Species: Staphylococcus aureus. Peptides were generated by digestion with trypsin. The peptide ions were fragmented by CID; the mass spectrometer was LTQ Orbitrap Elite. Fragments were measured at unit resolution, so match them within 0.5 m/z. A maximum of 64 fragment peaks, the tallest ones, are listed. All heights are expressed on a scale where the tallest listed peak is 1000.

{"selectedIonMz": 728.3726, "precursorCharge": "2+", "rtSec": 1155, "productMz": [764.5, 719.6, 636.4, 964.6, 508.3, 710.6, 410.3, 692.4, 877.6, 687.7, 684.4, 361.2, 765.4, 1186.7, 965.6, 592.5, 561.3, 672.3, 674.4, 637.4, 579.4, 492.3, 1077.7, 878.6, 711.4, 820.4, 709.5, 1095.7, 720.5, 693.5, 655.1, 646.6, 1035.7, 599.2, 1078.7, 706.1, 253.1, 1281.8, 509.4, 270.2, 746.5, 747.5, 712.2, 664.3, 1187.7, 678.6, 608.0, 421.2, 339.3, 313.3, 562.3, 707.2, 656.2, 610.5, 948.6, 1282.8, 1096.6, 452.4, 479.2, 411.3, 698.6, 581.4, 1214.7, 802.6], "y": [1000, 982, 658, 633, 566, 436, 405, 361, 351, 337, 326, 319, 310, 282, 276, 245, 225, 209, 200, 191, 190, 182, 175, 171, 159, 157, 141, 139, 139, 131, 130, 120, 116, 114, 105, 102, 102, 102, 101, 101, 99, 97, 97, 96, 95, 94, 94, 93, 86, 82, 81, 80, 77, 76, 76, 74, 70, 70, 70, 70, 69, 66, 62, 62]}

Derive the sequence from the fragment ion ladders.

Converting the precursor at m/z 728.3726 (2+) to neutral mass gives 1454.731 Da.

We read the y series from the C-terminus, starting from water plus a proton (19.018):
y? 361.2: +342.2 = a gap that may be R + W (this step gives no order)
y? 508.3: +147.1 = F
y? 636.4: +128.1 = K/Q
y? 764.5: +128.1 = K/Q
y? 877.6: +113.1 = L/I
y? 964.6: +87.0 = S
y? 1035.7: +71.1 = A
y? 1186.7: +151.0 = residues not identified by this step
What remains between the final y ion and the whole peptide (MH+)? 269.0 = a gap that may be L/I + R (this step gives no order)

The b ladder begins at 1.007 (a proton) and is read from the N-terminus:
b2 270.2: +269.2 = a gap that may be L/I + R (this step gives no order)
b? 421.2: +151.0 = residues not identified by this step
b? 492.3: +71.1 = A
b? 579.4: +87.1 = S
b? 692.4: +113.0 = L/I
b? 820.4: +128.0 = K/Q
b? 948.6: +128.2 = K/Q
b? 1095.7: +147.1 = F
b? 1281.8: +186.1 = a gap that may be W, or A + D, or E + G, or S + V (this step gives no order)
Spacing between the final b ion and MH+ minus water: 155.9 = R

These steps get as far as <gap 269.2><gap 151.0>ASL(K/Q)(K/Q)F<gap 186.1>R, leaving the gaps open. I and L are not distinguished.

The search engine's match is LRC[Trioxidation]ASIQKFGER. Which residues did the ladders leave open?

- LR: calculated 269.185, observed 269.2
- C[Trioxidation]: calculated 150.994, observed 151.0
- GE: calculated 186.064, observed 186.1
The peptide's calculated mass is 1454.730 Da.

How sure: 90%
Peak identities: 270.2 (b2); 361.2 (y3); 421.2 (b3); 492.3 (b4); 508.3 (y4); 509.4 (y4 iso1); 561.3 (b5-18); 579.4 (b5); 636.4 (y5); 637.4 (y5 iso1); 674.4 (b6-18); 692.4 (b6); 693.5 (b6 iso1); 719.6 (p-18^2); 764.5 (y6); 765.4 (y6 iso1); 802.6 (b7-18); 820.4 (b7); 877.6 (y7); 878.6 (y7 iso1); 948.6 (b8); 964.6 (y8); 965.6 (y8 iso1); 1035.7 (y9); 1095.7 (b9); 1096.6 (b9 iso1); 1186.7 (y10); 1187.7 (y10 iso1); 1281.8 (b11); 1282.8 (b11 iso1)